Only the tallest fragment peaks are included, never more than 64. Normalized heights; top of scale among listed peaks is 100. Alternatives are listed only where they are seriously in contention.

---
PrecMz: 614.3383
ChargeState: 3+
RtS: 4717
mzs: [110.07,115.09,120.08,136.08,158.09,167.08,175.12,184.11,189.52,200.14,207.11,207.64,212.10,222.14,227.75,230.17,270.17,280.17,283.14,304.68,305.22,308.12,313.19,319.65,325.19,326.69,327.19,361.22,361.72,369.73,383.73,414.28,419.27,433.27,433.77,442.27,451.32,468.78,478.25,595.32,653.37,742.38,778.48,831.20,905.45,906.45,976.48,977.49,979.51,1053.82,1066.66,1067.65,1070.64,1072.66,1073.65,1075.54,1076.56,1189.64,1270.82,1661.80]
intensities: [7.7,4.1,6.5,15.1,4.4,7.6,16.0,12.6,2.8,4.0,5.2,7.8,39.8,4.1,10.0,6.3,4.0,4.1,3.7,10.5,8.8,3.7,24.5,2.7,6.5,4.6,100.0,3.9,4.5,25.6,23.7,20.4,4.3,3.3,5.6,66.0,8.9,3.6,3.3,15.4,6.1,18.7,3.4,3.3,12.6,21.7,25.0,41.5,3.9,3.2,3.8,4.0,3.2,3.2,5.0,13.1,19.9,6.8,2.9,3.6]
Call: [TMTpro]-HPNIVAYFGSYLR
Assignment confidence: 99%
Modified residues: a TMTpro tag on the N-terminus
Elemental formula: C81[13C]7H130N20[15N]2O21
From protein: Mitogen-activated protein kinase kinase kinase kinase 3 (MAP4K3, Q8IVH8)
Species: Homo sapiens
Precursor neutral mass: 1839.993 Da
Identified fragments:
y1 175.12
y5 595.32
y6 742.38
y7 905.45
y8 976.48
y9 1075.54
b1 442.27
b2^2 270.17
b3 653.37
b3^2 327.19
b4^2 383.73
b5^2 433.27
b6^2 468.78
y1-NH3 158.09
a1 414.28
internal-PN-CO 184.11
internal-PN 212.10
internal-GSY 308.12
internal-PNI 325.19
Imm-H 110.07
Imm-F 120.08
Imm-Y 136.08
cleaved tag 305.22

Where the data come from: Species sampled: Homo sapiens. Sample details: material: cells. The peptides come from proteins digested with trypsin. The data were collected using HCD fragmentation.